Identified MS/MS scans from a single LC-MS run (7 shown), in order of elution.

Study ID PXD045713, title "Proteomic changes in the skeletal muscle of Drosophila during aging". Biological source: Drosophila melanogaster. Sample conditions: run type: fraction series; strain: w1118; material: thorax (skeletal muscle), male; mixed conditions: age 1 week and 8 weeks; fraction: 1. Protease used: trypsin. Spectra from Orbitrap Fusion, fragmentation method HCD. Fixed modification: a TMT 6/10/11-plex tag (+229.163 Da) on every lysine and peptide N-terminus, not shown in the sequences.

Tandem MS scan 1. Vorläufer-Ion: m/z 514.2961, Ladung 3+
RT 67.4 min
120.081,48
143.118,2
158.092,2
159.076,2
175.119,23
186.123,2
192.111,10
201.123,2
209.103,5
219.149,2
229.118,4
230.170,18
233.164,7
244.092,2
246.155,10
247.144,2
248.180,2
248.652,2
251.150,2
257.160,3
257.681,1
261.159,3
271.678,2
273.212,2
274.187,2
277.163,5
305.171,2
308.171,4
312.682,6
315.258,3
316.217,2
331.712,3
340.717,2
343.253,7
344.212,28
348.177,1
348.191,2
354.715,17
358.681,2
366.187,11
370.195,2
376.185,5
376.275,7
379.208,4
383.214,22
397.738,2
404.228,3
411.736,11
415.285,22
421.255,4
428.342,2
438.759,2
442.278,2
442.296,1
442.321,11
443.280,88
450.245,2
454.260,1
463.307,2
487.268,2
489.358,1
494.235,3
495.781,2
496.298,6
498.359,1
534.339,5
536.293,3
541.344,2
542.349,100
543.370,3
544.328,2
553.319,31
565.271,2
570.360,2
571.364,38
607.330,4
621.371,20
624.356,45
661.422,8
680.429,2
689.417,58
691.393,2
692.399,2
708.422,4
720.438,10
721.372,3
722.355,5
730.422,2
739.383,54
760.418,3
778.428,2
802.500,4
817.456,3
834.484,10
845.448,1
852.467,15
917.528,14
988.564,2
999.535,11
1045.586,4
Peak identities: 120.08 = immonium F | 158.09 = y1-NH3 | 175.12 = y1 | 192.11 = y3²⁺ | 201.12 = int. LD-CO | 209.10 = int. HA | 219.15 = int. VF-CO | 229.12 = int. LD | 230.17 = tag ion | 233.16 = int. FL-CO | 244.09 = int. DAG | 246.16 = y2 | 247.14 = int. VF | 248.65 = y4²⁺ | 251.15 = int. IH | 261.16 = int. FL | 277.16 = y5²⁺ | 308.17 = int. GIH | 312.68 = y6²⁺ | 316.22 = a1 | 344.21 = b1 | 366.19 = y3-NH3 | 370.20 = y7²⁺ | 376.19 = int. FLD | 379.21 = int. AGIH | 383.21 = y3 | 415.29 = a2 | 443.28 = b2 | 496.30 = y4 | 536.29 = y5-NH3 | 542.35 = b3 | 553.32 = y5 | 607.33 = y6-NH3 | 624.36 = y6 | 661.42 = a4 | 689.42 = b4 | 721.37 = y7-H2O | 722.36 = y7-NH3 | 739.38 = y7 | 802.50 = b5 | 852.47 = y8 | 917.53 = b6 | 988.56 = b7 | 999.54 = y9 | 1045.59 = b8
Proposed sequence: NVVFLDAGIHAR (confidence 0.99)
Calculated mass: 1539.8725 Da
Precursor mass error: -3.9 ppm
Protein match: GH20109p (Dmel\CG8560, Q961J8)
Position in protein: 173-184
Species: Drosophila melanogaster
Measured neutral mass: 1539.866 Da
Residues whose order the peaks leave open: none

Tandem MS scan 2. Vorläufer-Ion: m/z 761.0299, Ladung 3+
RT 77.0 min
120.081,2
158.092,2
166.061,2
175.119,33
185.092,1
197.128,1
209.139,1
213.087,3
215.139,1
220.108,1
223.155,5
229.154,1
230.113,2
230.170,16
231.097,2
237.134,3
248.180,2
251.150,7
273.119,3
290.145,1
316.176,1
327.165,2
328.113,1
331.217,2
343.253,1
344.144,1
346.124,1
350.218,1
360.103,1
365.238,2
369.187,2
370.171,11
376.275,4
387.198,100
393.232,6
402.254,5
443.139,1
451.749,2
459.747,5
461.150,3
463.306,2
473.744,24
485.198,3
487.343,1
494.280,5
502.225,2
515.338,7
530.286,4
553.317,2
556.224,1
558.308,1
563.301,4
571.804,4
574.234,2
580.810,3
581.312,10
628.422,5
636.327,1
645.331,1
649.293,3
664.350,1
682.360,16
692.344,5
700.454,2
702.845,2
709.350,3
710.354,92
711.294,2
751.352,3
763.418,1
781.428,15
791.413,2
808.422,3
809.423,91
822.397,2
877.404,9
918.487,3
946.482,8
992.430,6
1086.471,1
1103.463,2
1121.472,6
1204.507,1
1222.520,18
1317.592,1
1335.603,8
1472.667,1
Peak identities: 120.08 = immonium F | 158.09 = y1-NH3 | 175.12 = y1 | 185.09 = int. DP-CO | 197.13 = int. LT-H2O | 209.14 = int. VH-CO | 213.09 = int. DP | 215.14 = int. LT | 223.16 = int. HL-CO | 230.17 = tag ion | 231.10 = int. TE | 237.13 = int. VH | 251.15 = int. HL | 273.12 = y2-NH3 | 290.15 = y2 | 328.11 = int. DPD | 344.14 = int. DDL | 346.12 = int. TED | 350.22 = int. VHL | 360.10 = int. EDD | 365.24 = a1 | 369.19 = y3-H2O | 370.17 = y3-NH3 | 387.20 = y3 | 393.23 = b1 | 461.15 = int. TEDD | 473.74 = b6²⁺ | 485.20 = y4-NH3 | 494.28 = b2 | 502.23 = y4 | 530.29 = b7²⁺ | 553.32 = a3 | 563.30 = b3-H2O | 571.80 = b8-H2O²⁺ | 580.81 = b8²⁺ | 581.31 = b3 | 636.33 = b9-H2O²⁺ | 645.33 = b9²⁺ | 649.29 = y5 | 682.36 = a4 | 692.34 = b4-H2O | 702.85 = b10²⁺ | 710.35 = b4 | 751.35 = b11-H2O²⁺ | 781.43 = a5 | 791.41 = b5-H2O | 809.42 = b5 | 877.40 = y7 | 918.49 = a6 | 946.48 = b6 | 992.43 = y8 | 1103.46 = y9-H2O | 1121.47 = y9 | 1204.51 = y10-H2O | 1222.52 = y10 | 1317.59 = y11-H2O | 1335.60 = y11 | 1472.67 = y12
Proposed sequence: YTSEVHLTEDDLFDPDR (confidence 0.99)
Calculated mass: 2280.0749 Da
Precursor mass error: -3.1 ppm
Measured neutral mass: 2280.068 Da
Residues whose order the peaks leave open: D11-L12

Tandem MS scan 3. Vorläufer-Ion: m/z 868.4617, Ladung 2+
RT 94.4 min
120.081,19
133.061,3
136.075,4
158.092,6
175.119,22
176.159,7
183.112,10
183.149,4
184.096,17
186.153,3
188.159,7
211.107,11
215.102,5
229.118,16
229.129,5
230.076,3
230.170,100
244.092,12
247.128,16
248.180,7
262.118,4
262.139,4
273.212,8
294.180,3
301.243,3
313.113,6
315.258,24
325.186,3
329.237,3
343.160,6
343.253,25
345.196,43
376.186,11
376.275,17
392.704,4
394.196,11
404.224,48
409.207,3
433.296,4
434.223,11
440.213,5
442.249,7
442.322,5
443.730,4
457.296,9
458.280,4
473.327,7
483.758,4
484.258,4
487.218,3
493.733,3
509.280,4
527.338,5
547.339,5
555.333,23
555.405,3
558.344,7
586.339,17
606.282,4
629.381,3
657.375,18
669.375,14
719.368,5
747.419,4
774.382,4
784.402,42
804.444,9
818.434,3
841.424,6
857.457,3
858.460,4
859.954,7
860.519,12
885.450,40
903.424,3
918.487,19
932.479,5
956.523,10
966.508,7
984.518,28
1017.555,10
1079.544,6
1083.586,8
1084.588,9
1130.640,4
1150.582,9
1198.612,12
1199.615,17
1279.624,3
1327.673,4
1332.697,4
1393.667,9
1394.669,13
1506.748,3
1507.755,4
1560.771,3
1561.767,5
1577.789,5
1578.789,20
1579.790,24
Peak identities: 120.08 = immonium F | 158.09 = y1-NH3 | 175.12 = y1 | 229.13 = y2-NH3 | 230.17 = tag ion | 315.26 = a1 | 343.25 = b1 | 404.22 = y4 | 457.30 = b2 | 558.34 = a3 | 586.34 = b3 | 606.28 = y6 | 629.38 = a4 | 657.38 = b4 | 719.37 = y7 | 804.44 = b5 | 818.43 = y8 | 859.95 = precursor-NH3²⁺ | 918.49 = b6 | 932.48 = y9 | 1017.56 = b7 | 1079.54 = y10 | 1130.64 = b8 | 1150.58 = y11 | 1279.62 = y12 | 1332.70 = b10 | 1393.67 = y13 | 1394.67 = y13 M+1
Proposed sequence: INEAFNVLSDASAR (confidence 0.99)
Calculated mass: 1734.9104 Da
Precursor mass error: -0.9 ppm
Protein match: J domain-containing protein (Dmel\CG32640, Q8I079)
Position in protein: 48-61
Species: Drosophila melanogaster
Measured neutral mass: 1734.909 Da
Residues whose order the peaks leave open: S9-D10, A11-A13

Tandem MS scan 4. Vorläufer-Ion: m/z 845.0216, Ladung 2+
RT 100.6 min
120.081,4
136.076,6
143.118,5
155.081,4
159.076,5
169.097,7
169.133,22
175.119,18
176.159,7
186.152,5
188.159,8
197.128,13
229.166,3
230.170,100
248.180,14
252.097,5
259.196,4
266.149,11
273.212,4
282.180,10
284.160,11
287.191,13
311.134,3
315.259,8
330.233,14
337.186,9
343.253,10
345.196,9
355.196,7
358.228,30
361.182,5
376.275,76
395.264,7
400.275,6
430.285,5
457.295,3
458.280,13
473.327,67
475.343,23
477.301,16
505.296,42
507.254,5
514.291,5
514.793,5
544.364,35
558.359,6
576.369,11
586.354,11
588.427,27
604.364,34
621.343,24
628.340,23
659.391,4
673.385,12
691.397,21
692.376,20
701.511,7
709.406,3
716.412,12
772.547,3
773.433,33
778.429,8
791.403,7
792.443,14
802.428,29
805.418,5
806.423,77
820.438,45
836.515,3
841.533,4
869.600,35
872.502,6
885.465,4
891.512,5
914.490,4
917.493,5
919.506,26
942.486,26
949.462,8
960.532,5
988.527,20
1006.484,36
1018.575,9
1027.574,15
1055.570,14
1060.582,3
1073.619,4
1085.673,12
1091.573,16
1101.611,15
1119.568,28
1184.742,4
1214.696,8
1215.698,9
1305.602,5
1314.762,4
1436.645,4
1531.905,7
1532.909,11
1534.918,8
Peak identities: 120.08 = immonium F | 230.17 = tag ion | 259.20 = a1 | 282.18 = int. PAI | 287.19 = b1 | 330.23 = a2 | 358.23 = b2 | 376.28 = y1 | 395.26 = int. PAIL | 475.34 = y2 | 477.30 = a3 | 505.30 = b3 | 576.37 = a4 | 586.35 = b4-H2O | 588.43 = y3 | 604.36 = b4 | 673.39 = b5-H2O | 691.40 = b5 | 701.51 = y4 | 772.55 = y5 | 792.44 = a6 | 802.43 = b6-H2O | 820.44 = b6 | 869.60 = y6 | 917.49 = b7 | 960.53 = a8 | 988.53 = b8 | 1073.62 = a9 | 1085.67 = y8 | 1101.61 = b9 | 1184.74 = y9 | 1214.70 = b10 | 1215.70 = b10 M+1
Proposed sequence: GAFVSEPAILVK (confidence 0.99)
Calculated mass: 1688.0278 Da
Precursor mass error: +0.5 ppm
Measured neutral mass: 1688.029 Da
Residues whose order the peaks leave open: none
Probable second peptide in the scan: IGWSEM[+15.9949]GIPVSASTVGGDAPK/3 at m/z 845.12, with 400.28 = b2 | 473.33 = y2 | 544.36 = y3 | 659.39 = y4 | 716.41 = y5 | 773.43 = y6 | 872.50 = y7 | 949.46 = b6 | 1006.48 = b7 | 1060.58 = y9 | 1119.57 = b8

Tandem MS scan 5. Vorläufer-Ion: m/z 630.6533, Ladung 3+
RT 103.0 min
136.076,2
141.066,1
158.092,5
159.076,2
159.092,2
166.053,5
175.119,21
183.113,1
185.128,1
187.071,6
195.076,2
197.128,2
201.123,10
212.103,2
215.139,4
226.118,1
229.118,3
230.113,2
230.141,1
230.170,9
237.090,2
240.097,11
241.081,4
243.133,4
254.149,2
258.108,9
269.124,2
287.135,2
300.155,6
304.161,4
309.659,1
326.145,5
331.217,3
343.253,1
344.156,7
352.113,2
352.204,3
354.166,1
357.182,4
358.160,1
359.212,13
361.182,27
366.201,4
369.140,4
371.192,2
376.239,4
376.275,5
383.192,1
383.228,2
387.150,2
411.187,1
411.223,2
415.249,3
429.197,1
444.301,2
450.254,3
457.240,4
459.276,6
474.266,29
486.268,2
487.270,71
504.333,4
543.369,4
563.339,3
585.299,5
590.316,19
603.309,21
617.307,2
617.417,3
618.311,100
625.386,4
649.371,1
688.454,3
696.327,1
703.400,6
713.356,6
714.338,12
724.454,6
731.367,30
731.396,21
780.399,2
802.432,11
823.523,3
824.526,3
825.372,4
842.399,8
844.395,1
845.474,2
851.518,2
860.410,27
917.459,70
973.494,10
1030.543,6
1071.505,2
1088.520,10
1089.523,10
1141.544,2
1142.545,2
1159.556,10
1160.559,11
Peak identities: 158.09 = y1-NH3 | 159.08 = int. AD-CO | 175.12 = y1 | 185.13 = int. IA | 187.07 = int. AD | 201.12 = int. DL-CO | 215.14 = int. LE-CO | 229.12 = int. DL | 230.11 = int. EQ-CO | 230.17 = tag ion | 240.10 = int. EQ-H2O | 243.13 = int. LE | 258.11 = int. EQ | 287.14 = y2-NH3 | 300.16 = int. IAD | 304.16 = y2 | 331.22 = a1 | 344.16 = y3-NH3 | 357.18 = y6-H2O²⁺ | 358.16 = int. DLE | 359.21 = b1 | 361.18 = y3 | 369.14 = int. EQE-H2O | 371.19 = int. LEQ | 387.15 = int. EQE | 429.20 = int. ADLE | 457.24 = y4-NH3 | 459.28 = a2 | 474.27 = y4 | 487.27 = b2 | 585.30 = y5-H2O | 590.32 = a3 | 603.31 = y5 | 618.31 = b3 | 703.40 = a4 | 713.36 = y6-H2O | 714.34 = y6-NH3 | 731.37 = y6 | 731.40 = b4 | 802.43 = b5 | 842.40 = y7-H2O | 860.41 = y7 | 917.46 = b6 | 973.49 = y8 | 1030.54 = b7 | 1088.52 = y9 | 1089.52 = y9 M+1 | 1141.54 = y10-H2O | 1142.55 = y10-H2O M+1 | 1159.56 = y10 | 1160.56 = y10 M+1
Proposed sequence: EQMIADLEQEIGER (confidence 0.99)
Calculated mass: 1888.9403 Da
Precursor mass error: -1.2 ppm
Protein match: Flavin-containing monooxygenase (Fmo2, Q95V23)
Position in protein: 339-352
Species: Drosophila melanogaster
Measured neutral mass: 1888.938 Da
Residues whose order the peaks leave open: none

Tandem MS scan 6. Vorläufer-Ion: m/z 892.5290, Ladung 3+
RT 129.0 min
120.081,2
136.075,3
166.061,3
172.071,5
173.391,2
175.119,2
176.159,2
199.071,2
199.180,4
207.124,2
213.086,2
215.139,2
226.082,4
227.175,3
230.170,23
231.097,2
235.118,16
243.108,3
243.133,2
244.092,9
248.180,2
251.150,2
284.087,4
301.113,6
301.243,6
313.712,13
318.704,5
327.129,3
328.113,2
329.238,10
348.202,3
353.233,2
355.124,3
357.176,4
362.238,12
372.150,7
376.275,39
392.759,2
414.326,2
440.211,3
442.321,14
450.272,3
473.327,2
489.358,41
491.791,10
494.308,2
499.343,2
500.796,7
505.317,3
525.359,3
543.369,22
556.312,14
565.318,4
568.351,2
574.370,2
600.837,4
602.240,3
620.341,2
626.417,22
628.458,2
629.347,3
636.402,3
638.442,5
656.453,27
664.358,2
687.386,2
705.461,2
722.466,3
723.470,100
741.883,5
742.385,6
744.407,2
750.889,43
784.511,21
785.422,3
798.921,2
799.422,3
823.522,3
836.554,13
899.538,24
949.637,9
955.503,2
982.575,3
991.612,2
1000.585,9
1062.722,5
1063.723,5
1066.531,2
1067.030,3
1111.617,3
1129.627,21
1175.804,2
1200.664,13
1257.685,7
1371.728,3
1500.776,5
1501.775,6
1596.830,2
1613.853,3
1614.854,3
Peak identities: 172.07 = int. GN | 199.18 = int. LI-CO | 207.12 = int. PH-CO | 213.09 = int. TE-H2O | 215.14 = int. IT | 227.18 = int. LI | 230.17 = tag ion | 231.10 = int. TE | 235.12 = int. PH | 243.11 = int. AGN | 243.13 = int. EL | 244.09 = int. QD | 251.15 = int. HL | 301.11 = int. GNE | 301.24 = a1 | 313.71 = y3²⁺ | 329.24 = b1 | 348.20 = int. LPH | 357.18 = int. IQD | 362.24 = y4²⁺ | 372.15 = int. EAGN | 376.28 = y1 | 414.33 = a2 | 442.32 = b2 | 489.36 = y2 | 525.36 = b3-H2O | 543.37 = b3 | 626.42 = y3 | 628.46 = a4 | 638.44 = b4-H2O | 656.45 = b4 | 705.46 = y4-H2O | 723.47 = y4 | 784.51 = b5 | 836.55 = y5 | 899.54 = b6 | 949.64 = y6 | 982.58 = b7-H2O | 1000.59 = b7 | 1062.72 = y7 | 1063.72 = y7 M+1 | 1111.62 = b8-H2O | 1129.63 = b8 | 1175.80 = y8 | 1200.66 = b9 | 1257.69 = b10 | 1371.73 = b11 | 1500.78 = b12 | 1501.78 = b12 M+1 | 1596.83 = b13-NH3 | 1613.85 = b13 | 1614.85 = b13 M+1
Proposed sequence: VITIQDTEAGNELILLPHLK (confidence 0.99)
Calculated mass: 2674.5675 Da
Precursor mass error: -0.9 ppm
Protein match: Hemolectin (Hml, Q9U5D0)
Position in protein: 2755-2774
Species: Drosophila melanogaster
Measured neutral mass: 2674.565 Da
Residues whose order the peaks leave open: none

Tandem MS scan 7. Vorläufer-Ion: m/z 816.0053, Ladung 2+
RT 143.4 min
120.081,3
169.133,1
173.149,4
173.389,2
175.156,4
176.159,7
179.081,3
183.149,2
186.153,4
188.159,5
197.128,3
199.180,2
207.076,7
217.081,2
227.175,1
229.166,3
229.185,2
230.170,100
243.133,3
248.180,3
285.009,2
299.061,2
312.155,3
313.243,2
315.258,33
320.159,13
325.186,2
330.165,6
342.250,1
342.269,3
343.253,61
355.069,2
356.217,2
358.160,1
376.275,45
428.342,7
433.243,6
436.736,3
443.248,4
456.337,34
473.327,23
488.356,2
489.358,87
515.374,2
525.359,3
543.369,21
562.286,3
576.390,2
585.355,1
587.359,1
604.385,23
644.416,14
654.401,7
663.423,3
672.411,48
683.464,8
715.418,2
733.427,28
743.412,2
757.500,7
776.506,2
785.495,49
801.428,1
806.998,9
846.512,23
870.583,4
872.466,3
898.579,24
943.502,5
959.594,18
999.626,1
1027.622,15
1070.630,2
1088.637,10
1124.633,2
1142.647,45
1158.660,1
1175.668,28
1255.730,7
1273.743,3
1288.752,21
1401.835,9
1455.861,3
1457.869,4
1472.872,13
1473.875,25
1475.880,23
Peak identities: 199.18 = int. LI-CO | 217.08 = int. SE | 227.18 = int. LI | 230.17 = tag ion | 243.13 = int. EL | 312.16 = int. LSE-H2O | 315.26 = a1 | 330.17 = int. LSE | 343.25 = b1 | 356.22 = int. ELI | 358.16 = int. IED | 376.28 = y1 | 428.34 = a2 | 443.25 = int. LSEL | 456.34 = b2 | 489.36 = y2 | 515.37 = a3 | 525.36 = b3-H2O | 543.37 = b3 | 587.36 = y3-NH3 | 604.39 = y3 | 644.42 = a4 | 654.40 = b4-H2O | 672.41 = b4 | 715.42 = y4-H2O | 733.43 = y4 | 757.50 = a5 | 785.50 = b5 | 807.00 = precursor-H2O²⁺ | 846.51 = y5 | 870.58 = a6 | 898.58 = b6 | 959.59 = y6 | 999.63 = a7 | 1027.62 = b7 | 1070.63 = y7-H2O | 1088.64 = y7 | 1124.63 = b8-H2O | 1142.65 = b8 | 1175.67 = y8 | 1255.73 = b9 | 1288.75 = y9
Proposed sequence: LLSELIEDLK (confidence 0.99)
Calculated mass: 1629.9959 Da
Precursor mass error: +0.1 ppm
Protein match: Protein purity of essence (poe, Q9VLT5)
Position in protein: 470-479
Species: Drosophila melanogaster
Measured neutral mass: 1629.996 Da
Residues whose order the peaks leave open: none